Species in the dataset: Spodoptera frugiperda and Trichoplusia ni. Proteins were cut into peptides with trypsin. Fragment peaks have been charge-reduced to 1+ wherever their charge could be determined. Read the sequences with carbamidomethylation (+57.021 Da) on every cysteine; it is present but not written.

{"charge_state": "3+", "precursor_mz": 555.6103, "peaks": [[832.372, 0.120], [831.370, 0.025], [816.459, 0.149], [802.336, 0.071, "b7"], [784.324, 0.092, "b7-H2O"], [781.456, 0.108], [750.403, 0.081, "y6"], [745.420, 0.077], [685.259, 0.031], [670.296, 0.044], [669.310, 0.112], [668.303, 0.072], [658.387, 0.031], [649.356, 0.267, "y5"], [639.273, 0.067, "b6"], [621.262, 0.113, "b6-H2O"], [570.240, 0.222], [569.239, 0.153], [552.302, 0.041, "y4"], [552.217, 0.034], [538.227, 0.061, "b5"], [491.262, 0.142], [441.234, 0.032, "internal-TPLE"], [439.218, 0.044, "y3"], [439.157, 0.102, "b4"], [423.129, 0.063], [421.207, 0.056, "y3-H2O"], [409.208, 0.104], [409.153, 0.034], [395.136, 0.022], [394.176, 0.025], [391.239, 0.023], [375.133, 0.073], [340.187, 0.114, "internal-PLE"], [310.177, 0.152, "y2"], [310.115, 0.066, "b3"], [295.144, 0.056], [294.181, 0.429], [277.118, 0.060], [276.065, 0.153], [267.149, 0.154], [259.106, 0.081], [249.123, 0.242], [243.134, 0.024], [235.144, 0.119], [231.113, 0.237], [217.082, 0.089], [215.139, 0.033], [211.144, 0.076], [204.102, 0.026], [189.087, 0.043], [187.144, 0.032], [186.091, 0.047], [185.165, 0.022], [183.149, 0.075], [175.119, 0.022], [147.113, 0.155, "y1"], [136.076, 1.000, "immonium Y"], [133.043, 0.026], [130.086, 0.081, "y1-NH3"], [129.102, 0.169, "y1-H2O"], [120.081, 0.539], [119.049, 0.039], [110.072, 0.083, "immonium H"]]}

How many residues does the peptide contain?
Peptide length = 14 residues.

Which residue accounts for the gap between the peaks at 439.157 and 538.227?
The gap comes to 99.070. The residue that fits is valine (V), residue mass 99.068.

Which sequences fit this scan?
DGHEVTYITPLEYK (confidence 99%)

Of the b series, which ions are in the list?
b3, b4, b5, b6 and b7.

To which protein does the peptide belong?
LOW QUALITY PROTEIN: uncharacterized protein LOC118277900 (LOC118277900, A0A9R0DYU8, Spodoptera frugiperda), residues 566 to 579; the same sequence is also encoded elsewhere (other genes: 2).

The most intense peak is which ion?
m/z 136.076 is due to immonium Y, that is, the immonium ion of tyrosine.

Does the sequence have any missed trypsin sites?
Missed sites: 0.